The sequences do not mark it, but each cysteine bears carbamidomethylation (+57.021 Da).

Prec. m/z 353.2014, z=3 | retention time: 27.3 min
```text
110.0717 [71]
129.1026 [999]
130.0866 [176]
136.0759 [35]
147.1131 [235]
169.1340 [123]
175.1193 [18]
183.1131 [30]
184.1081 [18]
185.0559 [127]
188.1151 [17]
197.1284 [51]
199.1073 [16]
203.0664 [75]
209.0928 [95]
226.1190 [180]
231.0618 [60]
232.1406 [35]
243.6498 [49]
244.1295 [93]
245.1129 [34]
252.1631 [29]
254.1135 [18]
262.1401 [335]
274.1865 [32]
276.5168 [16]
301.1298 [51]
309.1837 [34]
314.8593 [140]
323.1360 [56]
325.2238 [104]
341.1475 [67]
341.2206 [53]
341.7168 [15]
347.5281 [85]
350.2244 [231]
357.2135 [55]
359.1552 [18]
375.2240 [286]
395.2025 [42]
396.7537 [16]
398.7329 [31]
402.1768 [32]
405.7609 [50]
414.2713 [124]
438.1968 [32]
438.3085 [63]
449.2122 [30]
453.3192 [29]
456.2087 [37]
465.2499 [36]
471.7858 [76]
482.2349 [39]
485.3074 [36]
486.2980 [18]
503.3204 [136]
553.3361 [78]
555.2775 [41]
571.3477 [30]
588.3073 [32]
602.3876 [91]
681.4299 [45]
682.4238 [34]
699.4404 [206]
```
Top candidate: DDKPVKIDK
Match confidence: very high, 99%
Formula: C46H80N12O16; Monoisotopic mass: 1056.5815 Da; Matched intensity: 79%; Backbone bonds with an ion: 8 of 8; Protein: Signal peptidase complex subunit 2 (SPCS2, Q15005); Neutral mass: 1056.582 Da; Order not shown by the fragments: none
What each peak is: 129.1026 [y1-H2O] | 130.0866 [y1-NH3] | 147.1131 [y1] | 169.1340 [internal-PV-CO] | 188.1151 [y3++] | 197.1284 [internal-PV] | 203.0664 [a2] | 231.0618 [b2] | 243.6498 [y4-NH3++] | 244.1295 [y2-H2O] | 245.1129 [y2-NH3] | 252.1631 [y4++] | 262.1401 [y2] | 276.5168 [y7+++] | 314.8593 [y8+++] | 325.2238 [internal-KPV] | 341.1475 [b3-H2O] | 341.2206 [y6-H2O++] | 347.5281 [parent-NH3+++] | 350.2244 [y6++] | 357.2135 [y3-H2O] | 359.1552 [b3] | 375.2240 [y3] | 398.7329 [b7++] | 405.7609 [y7-NH3++] | 414.2713 [y7++] | 438.1968 [b4-H2O] | 438.3085 [internal-PVKI] | 453.3192 [internal-KPVK] | 456.2087 [b4] | 471.7858 [y8++] | 485.3074 [y4-H2O] | 503.3204 [y4] | 553.3361 [internal-PVKID] | 555.2775 [b5] | 602.3876 [y5] | 681.4299 [y6-H2O] | 699.4404 [y6]

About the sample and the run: Sample species: Homo sapiens. For these spectra the fragmentation method was HCD.